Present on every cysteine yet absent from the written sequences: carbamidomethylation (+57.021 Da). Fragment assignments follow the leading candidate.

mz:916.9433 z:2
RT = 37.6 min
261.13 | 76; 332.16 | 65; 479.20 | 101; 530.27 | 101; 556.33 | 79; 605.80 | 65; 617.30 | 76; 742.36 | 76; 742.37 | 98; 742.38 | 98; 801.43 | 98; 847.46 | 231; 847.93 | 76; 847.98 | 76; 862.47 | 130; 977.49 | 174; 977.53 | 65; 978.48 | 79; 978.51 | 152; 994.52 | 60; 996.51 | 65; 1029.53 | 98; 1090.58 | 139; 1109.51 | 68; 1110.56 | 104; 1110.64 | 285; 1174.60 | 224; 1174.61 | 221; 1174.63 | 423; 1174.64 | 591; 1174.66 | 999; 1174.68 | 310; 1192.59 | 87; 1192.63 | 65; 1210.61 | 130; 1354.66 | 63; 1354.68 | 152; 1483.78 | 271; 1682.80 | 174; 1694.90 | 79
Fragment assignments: y12 = 1354.68, y4 = 530.27, b4 = 479.20, y7 = 801.43, y9 = 1029.53, b2 = 261.13, y5 = 617.30, y13-H2O++ = 742.36, b3 = 332.16
Candidates:
* M(ox)LAM(ox)PLDLDALSPEER 0.90
Calculated monoisotopic mass: 1831.8696 Da | Precursor error: +1.3 ppm | Bond coverage: 7 of 15 | Protein match: Large ribosomal subunit protein mL55 (Mrpl55, Q9CZ83) | Position in protein: 73-88 | Residues the ladder does not order: M1-L2, P5-D7, L8-D9, A10-L11, P13-R16

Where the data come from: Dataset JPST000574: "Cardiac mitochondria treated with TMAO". Sample organism: Mus musculus. Sample conditions: run type: fraction series; material: cardiac mitochondria; extract: SDS-PAGE in-gel tryptic digest. Digestion was done with trypsin. The experiment used TripleTOF 5600 as its mass spectrometer.